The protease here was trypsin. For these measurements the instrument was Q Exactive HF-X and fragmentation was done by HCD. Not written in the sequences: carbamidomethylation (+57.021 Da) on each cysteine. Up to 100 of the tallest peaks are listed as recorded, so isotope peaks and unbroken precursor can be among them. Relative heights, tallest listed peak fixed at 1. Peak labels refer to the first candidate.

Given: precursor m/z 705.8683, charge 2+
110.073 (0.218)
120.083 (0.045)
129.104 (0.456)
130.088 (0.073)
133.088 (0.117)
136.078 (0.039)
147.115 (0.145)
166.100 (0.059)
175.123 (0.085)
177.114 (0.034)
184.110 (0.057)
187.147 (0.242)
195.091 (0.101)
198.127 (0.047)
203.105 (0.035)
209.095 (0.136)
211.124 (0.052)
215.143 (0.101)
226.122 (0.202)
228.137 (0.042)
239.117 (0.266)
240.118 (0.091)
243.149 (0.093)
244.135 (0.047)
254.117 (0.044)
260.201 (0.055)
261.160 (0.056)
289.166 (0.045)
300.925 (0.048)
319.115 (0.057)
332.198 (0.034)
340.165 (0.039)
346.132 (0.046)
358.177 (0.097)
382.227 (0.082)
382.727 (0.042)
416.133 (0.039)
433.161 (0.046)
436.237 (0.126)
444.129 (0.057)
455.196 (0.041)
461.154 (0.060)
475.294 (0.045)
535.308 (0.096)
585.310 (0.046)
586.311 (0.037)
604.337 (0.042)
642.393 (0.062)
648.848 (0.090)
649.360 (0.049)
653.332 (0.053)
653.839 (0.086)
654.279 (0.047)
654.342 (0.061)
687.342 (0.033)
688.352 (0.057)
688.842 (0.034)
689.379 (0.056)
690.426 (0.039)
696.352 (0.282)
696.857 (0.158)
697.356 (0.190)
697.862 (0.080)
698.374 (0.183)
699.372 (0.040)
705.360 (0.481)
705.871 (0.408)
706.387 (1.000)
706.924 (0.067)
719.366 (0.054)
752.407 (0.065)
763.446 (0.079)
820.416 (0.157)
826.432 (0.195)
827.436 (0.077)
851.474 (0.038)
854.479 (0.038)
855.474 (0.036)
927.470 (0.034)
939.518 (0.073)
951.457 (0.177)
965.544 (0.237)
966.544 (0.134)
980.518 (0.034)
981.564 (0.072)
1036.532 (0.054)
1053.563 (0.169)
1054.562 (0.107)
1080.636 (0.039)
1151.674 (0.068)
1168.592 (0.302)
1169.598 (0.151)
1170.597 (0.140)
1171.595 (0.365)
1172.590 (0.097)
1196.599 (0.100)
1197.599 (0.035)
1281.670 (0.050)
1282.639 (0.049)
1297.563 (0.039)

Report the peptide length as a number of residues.
Length: 11 residues.

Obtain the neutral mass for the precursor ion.
The calculation (m/z − 1.00728) × 2 returns 1409.722 Da.

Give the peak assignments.
imm F (120.08), imm Y (136.08), y1 (175.12), b2-NH3 (226.12), b2 (243.15), y2 (289.17), b3-H2O (340.17), b3 (358.18), y3 (436.24), b4-NH3 (455.20), y4 (535.31), b5 (585.31), b5 isotope (586.31), y10²⁺ (648.85), y5 (698.37), y5 isotope (699.37), p²⁺ (705.87), y6 (826.43), y6 isotope (827.44), y7 (939.52), y8-NH3 (1036.53), y8 (1053.56), y8 isotope (1054.56), y9 (1168.59), y9 isotope (1169.60), y9 2nd isotope (1170.60)

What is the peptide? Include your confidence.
{"NKDNLQYVFNR": "confident, 99%"}

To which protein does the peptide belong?
ATP-binding protein (MX635_10165, A0AAW8RF77, Carnobacterium divergens), residues 358 to 368.

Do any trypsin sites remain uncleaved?
Missed sites: 1, after K2.

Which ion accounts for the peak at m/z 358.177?
m/z 358.177 corresponds to b3, i.e. the first 3 residues (NKD), charge 1+.

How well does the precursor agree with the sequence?
m/z (calc) = 705.8599; error = +12.0 ppm.